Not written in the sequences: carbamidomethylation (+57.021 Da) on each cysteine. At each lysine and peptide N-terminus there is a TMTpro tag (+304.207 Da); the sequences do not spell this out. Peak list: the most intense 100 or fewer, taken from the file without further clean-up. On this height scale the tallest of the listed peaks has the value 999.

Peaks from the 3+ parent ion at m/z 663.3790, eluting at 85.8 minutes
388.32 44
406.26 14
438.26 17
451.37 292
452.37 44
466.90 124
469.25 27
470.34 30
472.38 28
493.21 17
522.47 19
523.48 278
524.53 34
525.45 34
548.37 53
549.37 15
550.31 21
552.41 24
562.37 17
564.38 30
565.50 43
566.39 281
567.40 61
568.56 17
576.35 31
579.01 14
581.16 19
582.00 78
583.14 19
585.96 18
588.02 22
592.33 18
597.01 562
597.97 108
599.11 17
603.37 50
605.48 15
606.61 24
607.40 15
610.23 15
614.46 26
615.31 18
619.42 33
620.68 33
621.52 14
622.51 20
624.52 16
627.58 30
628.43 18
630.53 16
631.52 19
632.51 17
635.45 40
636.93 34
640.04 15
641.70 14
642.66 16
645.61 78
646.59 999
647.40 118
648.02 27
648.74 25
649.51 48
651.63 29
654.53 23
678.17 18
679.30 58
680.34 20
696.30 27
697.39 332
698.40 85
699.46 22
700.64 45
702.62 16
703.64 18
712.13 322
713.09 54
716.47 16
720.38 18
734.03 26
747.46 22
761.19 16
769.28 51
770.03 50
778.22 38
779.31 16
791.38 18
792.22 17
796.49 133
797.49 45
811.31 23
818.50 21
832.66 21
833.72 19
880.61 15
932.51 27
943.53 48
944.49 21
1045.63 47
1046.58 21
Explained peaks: 451.37 is y1; 452.37 is y1 13C; 466.90 is b7++; 523.48 is b8++; 566.39 is y2; 567.40 is y2 13C; 597.01 is b9++; 646.59 is b10++; 697.39 is y3; 698.40 is y3 13C; 712.13 is b11++; 747.46 is b4; 796.49 is y4; 797.49 is y4 13C; 818.50 is b5; 932.51 is b7; 943.53 is y5; 944.49 is y5 13C; 1045.63 is b8; 1046.58 is b8 13C
Possible peptides: {"TPMIAGGLFVMDK": "99%"}
Modifications: only the fixed ones
Molecular formula: C78[13C]14H152N16[15N]4O23S2
Precursor mass error: +1.0 ppm
Explained intensity: 62%
From protein: Polypeptide N-acetylgalactosaminyltransferase 2 (GALNT2, Q10471)
Location: 303-315
Residues the ladder does not order: T1-I4

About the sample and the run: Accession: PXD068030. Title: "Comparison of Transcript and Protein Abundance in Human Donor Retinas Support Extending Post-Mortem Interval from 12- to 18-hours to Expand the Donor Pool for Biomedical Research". Origin (species): Homo sapiens. Sample conditions: material: retina (macular punch inferior to fovea); mixed in multiplex: post-mortem interval 12 h and 18 h, 7 donors; fraction: high pH fraction 33% acetonitrile. Protein digestion was performed with trypsin. Instrument used: Orbitrap Eclipse. Fragmentation used: CID. Fragment masses are of low resolution, good to about 0.5 m/z.